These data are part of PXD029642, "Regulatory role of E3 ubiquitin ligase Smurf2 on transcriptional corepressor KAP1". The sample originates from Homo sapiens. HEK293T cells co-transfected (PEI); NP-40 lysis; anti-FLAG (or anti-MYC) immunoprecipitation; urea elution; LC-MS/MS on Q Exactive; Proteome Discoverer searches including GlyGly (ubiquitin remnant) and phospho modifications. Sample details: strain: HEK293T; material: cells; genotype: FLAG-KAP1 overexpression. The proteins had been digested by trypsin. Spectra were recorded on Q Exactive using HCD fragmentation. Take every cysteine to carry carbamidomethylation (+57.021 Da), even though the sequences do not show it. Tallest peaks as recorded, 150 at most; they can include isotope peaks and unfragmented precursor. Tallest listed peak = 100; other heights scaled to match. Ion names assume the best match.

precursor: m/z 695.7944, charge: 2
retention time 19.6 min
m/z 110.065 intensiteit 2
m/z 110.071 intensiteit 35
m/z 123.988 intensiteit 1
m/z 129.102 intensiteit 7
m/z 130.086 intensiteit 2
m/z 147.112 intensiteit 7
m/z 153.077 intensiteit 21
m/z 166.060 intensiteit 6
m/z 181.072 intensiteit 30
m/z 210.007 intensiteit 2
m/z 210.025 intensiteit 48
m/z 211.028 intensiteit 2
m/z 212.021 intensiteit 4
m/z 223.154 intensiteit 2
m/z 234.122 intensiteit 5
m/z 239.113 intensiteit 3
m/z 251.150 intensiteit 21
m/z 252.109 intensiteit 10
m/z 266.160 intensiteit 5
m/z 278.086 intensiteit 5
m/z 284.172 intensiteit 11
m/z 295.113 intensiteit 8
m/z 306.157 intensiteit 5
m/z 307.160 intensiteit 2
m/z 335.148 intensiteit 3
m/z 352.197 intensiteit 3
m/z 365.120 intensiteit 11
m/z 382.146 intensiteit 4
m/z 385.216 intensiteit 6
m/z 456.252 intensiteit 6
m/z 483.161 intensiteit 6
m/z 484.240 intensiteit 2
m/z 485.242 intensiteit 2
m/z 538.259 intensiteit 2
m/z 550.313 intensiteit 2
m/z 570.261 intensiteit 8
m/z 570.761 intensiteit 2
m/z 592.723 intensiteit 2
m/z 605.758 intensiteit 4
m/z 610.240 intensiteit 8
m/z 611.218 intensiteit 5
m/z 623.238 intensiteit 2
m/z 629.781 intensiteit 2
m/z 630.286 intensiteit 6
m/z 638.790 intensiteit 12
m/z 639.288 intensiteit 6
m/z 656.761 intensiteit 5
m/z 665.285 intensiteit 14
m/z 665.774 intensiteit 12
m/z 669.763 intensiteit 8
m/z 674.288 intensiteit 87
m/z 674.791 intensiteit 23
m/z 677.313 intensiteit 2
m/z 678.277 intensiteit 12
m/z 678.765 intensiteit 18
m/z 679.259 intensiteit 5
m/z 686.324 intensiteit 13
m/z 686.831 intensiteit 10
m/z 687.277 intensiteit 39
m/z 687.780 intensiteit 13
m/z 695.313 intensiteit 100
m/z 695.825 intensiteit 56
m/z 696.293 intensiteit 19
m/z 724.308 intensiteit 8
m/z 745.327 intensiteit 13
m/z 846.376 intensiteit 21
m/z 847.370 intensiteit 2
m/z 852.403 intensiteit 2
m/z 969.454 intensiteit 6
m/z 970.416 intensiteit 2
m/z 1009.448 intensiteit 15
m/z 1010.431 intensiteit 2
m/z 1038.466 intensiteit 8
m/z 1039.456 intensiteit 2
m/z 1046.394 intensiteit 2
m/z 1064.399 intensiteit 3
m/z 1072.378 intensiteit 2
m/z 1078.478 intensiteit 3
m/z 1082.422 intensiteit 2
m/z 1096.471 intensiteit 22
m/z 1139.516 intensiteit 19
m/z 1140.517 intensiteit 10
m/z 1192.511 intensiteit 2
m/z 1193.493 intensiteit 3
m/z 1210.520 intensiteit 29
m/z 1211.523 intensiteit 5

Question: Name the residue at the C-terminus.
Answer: Lysine, written K.

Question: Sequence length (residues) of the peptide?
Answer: 11 amino acid residues.

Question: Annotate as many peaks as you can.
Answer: 110.071 [immonium H], 129.102 [y1-H2O], 130.086 [y1-NH3], 147.112 [y1], 153.077 [a1], 181.072 [b1], 239.113 [internal TH], 266.160 [y2-H2O], 278.086 [b2-NH3], 284.172 [y2], 295.113 [b2], 365.120 [b3-NH3], 382.146 [b3], 385.216 [y3], 456.252 [y4], 605.758 [y10^2], 687.277 [parent-NH3^2], 687.780 [parent-NH3^2 isotope], 745.327 [y6], 846.376 [y7], 1009.448 [y8], 1078.478 [y9-H2O], 1096.471 [y9], 1192.511 [y10-H2O], 1193.493 [y10-NH3], 1210.520 [y10], 1211.523 [y10 isotope]

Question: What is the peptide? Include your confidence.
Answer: (+43.01)-HNSYTCEATHK
Estimated confidence: probable, 90%
Also possible: none found